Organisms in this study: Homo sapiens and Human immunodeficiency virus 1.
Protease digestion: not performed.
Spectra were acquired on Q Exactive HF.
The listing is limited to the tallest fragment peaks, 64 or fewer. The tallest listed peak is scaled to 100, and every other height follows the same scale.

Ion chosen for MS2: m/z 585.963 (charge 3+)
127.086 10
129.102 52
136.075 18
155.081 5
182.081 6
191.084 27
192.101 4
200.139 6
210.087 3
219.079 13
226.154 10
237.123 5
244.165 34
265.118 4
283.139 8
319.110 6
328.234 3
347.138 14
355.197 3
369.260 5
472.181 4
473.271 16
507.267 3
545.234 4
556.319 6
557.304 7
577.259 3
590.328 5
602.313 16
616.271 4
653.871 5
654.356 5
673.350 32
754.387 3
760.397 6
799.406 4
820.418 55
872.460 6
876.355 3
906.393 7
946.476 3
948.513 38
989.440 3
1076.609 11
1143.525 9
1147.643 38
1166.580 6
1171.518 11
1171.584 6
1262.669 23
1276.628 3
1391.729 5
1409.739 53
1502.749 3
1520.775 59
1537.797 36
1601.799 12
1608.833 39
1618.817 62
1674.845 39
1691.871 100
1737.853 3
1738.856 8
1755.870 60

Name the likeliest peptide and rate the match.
{"M[Oxidation]AQFDAKKFAETQPK": "very high, 99%"}

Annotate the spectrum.
  244.165 y2
  473.271 y4
  602.313 y5
  673.350 y6
  820.418 y7
  948.513 y8
  1076.609 y9
  1147.643 y10
  1262.669 y11
  1409.739 y12
  1537.797 y13
  1608.833 y14
  219.079 b2
  347.138 b3
  129.102 y1-H2O
  226.154 y2-H2O
  355.197 y3-NH3
  1391.729 y12-H2O
  1520.775 y13-NH3
  760.397 y13-H2O++
  155.081 b2-CH4SO
  283.139 b3-CH4SO
  545.234 b5-CH4SO
  616.271 b6-CH4SO
  872.460 b8-CH4SO
  191.084 a2
  1755.870 p
  200.139 int AK
  328.234 int AKK

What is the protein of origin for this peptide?
Elongation factor 1-gamma (EEF1G, P26641, Homo sapiens), residues 213 to 227.

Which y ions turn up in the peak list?
y2, y4, y5, y6, y7, y8, y9, y10, y11, y12, y13 and y14.

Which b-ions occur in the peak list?
b2 and b3.

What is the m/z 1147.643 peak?
m/z 1147.643 is due to y10, that is, the last 10 residues (AKKFAETQPK), charge 1+.